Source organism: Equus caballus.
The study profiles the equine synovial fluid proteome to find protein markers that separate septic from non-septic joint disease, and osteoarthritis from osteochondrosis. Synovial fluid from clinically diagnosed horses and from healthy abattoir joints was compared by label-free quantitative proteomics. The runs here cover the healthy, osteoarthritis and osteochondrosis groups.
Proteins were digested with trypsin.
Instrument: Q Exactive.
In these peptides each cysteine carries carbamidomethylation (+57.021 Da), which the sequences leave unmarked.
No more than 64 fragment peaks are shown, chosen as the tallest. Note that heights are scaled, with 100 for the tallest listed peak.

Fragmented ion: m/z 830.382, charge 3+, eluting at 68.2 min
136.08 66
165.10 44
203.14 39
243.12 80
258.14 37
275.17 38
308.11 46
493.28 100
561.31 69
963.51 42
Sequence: FCLEGMEESGSEGLDELIFAQK
Chance of being right: 0.60
Precursor neutral mass: 2488.124 Da
Peak labels:
258.14 → y(2)-NH3
275.17 → y(2)
308.11 → b(2)
493.28 → y(4)
963.51 → y(8)